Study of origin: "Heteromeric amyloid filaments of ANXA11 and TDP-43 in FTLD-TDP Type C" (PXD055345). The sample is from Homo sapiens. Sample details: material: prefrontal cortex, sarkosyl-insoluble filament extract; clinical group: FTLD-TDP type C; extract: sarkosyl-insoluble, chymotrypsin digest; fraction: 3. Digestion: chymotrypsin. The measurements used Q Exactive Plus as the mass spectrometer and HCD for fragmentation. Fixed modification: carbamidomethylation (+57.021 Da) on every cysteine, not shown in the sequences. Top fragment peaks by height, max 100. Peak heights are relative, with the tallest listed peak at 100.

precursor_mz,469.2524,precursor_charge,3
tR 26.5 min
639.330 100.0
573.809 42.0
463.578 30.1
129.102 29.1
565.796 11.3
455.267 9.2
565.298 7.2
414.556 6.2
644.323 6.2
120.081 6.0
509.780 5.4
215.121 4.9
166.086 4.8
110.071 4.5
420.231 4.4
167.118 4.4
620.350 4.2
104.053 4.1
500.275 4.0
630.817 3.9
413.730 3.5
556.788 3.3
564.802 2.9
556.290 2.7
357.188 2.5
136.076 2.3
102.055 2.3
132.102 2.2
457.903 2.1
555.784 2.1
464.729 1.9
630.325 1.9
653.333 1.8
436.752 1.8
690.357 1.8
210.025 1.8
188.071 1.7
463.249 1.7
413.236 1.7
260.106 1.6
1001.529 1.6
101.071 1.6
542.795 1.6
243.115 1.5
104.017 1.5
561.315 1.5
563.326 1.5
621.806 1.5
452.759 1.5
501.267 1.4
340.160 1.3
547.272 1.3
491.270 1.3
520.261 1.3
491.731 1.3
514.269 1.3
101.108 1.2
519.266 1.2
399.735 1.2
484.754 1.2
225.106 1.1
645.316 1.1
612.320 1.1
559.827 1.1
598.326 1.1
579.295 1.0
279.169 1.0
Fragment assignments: 166.09 -> y1 | 279.17 -> y2 | 563.33 -> y5 | 620.35 -> y6 | 452.76 -> y8^2+ | 509.78 -> y9^2+ | 573.81 -> y10^2+ | 639.33 -> y11^2+ | 1001.53 -> y9-NH3 | 501.27 -> y9-NH3^2+ | 565.30 -> y10-NH3^2+ | 630.82 -> y11-NH3^2+ | 243.12 -> b2-NH3 | 520.26 -> b9-NH3^2+ | 555.78 -> b10-NH3^2+ | 612.32 -> b11-NH3^2+ | 101.11 -> a1 | 463.25 -> precursor-H2O^3+ | 463.58 -> precursor-NH3^3+ | 260.11 -> int(MQ) | 101.07 -> immonium Q | 104.05 -> immonium M | 120.08 -> immonium F | 556.29 -> b10-NH3^2+ M+1 | 556.79 -> b10-NH3^2+ M+2
Interpretation: KMQNQRGGRALF
Estimated probability: 0.99
Elemental formula: C59H100N22O16S
Monoisotopic mass: 1404.7408 Da
Share of listed intensity explained: 63%
Bond coverage: 8 of 11
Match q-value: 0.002